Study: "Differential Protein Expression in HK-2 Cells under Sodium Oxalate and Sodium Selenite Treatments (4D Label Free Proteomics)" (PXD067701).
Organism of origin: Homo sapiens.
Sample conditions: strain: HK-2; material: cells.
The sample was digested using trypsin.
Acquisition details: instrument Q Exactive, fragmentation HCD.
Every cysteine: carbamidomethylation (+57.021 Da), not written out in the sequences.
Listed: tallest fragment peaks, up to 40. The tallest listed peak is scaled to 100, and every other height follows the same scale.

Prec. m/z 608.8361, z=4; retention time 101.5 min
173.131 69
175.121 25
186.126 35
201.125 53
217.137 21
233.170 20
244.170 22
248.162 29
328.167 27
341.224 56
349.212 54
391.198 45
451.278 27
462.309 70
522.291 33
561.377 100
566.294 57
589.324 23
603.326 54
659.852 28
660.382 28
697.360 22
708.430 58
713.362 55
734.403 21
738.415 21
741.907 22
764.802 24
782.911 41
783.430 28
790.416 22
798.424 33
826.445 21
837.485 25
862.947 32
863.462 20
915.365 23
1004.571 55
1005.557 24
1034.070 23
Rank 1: TVLDHKPEWVLYNEFVLTTK (prob. 90%)
Modifications: none
Calculated mass: 2431.2787 Da
Error: +15.0 ppm
Explained intensity: 44%
Backbone bonds with an ion: 9 of 19
Measured neutral mass: 2431.315 Da
Peptide ends: one end was not made by the enzyme
Order not shown by the fragments: T1-V2, L3-H5, K6-V10, Y12-N13, V16-L17, T19-K20
Peak annotations: [(173.13, "a2"), (201.13, "b2"), (248.16, "y2"), (349.21, "y3"), (391.20, "internal LYN"), (561.38, "y5"), (566.29, "b5"), (603.33, "b10²⁺"), (659.85, "b11²⁺"), (708.43, "y6"), (798.42, "b13²⁺"), (837.49, "y7"), (862.95, "b14²⁺")]